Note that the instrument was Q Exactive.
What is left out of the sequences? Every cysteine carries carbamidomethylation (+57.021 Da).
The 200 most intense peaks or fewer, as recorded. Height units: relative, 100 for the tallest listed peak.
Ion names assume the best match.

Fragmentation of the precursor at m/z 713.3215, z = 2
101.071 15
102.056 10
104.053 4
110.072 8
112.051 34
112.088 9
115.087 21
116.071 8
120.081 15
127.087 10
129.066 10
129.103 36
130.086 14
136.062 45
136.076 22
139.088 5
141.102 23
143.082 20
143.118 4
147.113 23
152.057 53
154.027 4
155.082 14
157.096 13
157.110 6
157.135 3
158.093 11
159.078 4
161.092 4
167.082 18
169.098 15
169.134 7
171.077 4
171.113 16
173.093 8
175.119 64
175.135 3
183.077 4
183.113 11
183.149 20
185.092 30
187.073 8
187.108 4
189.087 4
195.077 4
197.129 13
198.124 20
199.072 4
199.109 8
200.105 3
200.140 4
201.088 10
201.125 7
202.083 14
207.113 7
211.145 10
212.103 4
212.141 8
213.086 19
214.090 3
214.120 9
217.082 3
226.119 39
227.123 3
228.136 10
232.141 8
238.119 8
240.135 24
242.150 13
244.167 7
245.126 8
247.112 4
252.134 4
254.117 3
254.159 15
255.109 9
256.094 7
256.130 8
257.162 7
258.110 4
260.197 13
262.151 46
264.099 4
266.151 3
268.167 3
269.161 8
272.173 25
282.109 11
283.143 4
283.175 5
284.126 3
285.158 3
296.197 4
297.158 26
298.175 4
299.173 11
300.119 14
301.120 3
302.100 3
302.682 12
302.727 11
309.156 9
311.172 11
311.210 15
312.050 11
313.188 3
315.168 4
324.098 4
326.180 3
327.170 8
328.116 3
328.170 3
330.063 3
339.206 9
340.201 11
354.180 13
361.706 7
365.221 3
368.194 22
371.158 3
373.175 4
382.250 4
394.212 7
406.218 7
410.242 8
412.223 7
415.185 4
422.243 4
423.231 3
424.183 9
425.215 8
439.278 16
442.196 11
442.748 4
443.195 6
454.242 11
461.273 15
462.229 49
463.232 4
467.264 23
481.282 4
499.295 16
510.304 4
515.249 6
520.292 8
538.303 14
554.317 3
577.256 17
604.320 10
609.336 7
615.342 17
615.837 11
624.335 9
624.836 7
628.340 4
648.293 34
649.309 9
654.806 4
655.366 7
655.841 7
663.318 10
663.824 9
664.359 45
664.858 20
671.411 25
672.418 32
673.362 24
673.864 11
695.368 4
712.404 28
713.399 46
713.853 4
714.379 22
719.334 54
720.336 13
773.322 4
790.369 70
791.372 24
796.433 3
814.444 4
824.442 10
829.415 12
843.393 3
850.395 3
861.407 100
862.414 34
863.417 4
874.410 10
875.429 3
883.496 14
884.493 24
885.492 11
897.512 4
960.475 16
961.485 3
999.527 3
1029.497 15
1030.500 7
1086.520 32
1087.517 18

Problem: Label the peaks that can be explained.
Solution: 175.119 (y1); 262.151 (y2); 462.229 (y4); 577.256 (y5); 648.293 (y6); 719.334 (y7); 790.369 (y8); 861.407 (y9); 960.475 (y10); 129.066 (b2); 242.150 (b3); 299.173 (b4); 157.110 (y1-H2O); 158.093 (y1-NH3); 245.126 (y2-NH3); 843.393 (y9-H2O); 1029.497 (y11-H3PO4); 515.249 (y11-H3PO4++); 1086.520 (y12-H3PO4); 368.194 (b5-H3PO4); 467.264 (b6-H3PO4); 538.303 (b7-H3PO4); 609.336 (b8-H3PO4); 101.071 (a2); 214.120 (int(AAA)); 258.110 (int(AAD)); 285.158 (int(AAAA)); 313.188 (int(VAAA)); 324.098 (int(GS(+79.97)V)); 102.056 (imm. E); 112.088 (imm. R-NH3); 463.232 (y4 13C); 720.336 (y7 13C); 791.372 (y8 13C); 862.414 (y9 13C); 863.417 (y9 13C2); 961.485 (y10 13C); 1030.500 (y11-H3PO4 13C); 1087.517 (y12-H3PO4 13C)

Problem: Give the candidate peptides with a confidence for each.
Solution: GALGS(+79.97)VAAAADAESR, 99%